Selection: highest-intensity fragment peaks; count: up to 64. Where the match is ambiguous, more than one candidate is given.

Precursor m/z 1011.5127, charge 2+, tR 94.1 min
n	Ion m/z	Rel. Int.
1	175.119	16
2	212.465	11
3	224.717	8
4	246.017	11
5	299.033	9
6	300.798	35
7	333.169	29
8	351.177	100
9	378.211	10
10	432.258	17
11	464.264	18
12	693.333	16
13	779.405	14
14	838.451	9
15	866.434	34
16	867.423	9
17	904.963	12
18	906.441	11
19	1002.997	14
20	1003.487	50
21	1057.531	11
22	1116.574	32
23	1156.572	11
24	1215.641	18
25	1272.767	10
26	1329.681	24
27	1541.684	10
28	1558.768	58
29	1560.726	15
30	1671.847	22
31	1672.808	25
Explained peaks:
175.119: y1
333.169: b3-H2O
351.177: b3
432.258: y4
464.264: b4
693.333: b6
779.405: y7
866.434: y8
904.963: y16^2
906.441: b8
1002.997: precursor-NH3^2
1003.487: y9
1116.574: y10
1156.572: b10
1215.641: y11
1329.681: y12
1558.768: y14
1671.847: y15
1672.808: b15-NH3
Proposed peptide: NVHINDNVLHSAFEVGTR
How sure: firm
Other candidates: none found
PTMs: none
Formula: C87H136N28O28
Monoisotopic mass: 2021.0079 Da
Explained intensity: 78%
Bonds covered: 11 of 17
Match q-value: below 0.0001
Source protein: GDP-L-fucose synthase (Gfus, G3V762)
Protein positions: 90-107
Taxon: Rattus norvegicus
Precursor neutral mass: 2021.011 Da
Order not fixed by the main ion series: N1-V2, N5-D6, A12-E14, V15-T17

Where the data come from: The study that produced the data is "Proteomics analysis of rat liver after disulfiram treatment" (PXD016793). This one is from Rattus norvegicus. Sample conditions: strain: Sprague-Dawley; material: liver; treatment: none (standard diet alone); dose: 0 mg/kg body weight; medium: standard diet; time: 12 weeks. Peptides were produced with trypsin as the protease. Spectra were recorded on Q Exactive using HCD fragmentation.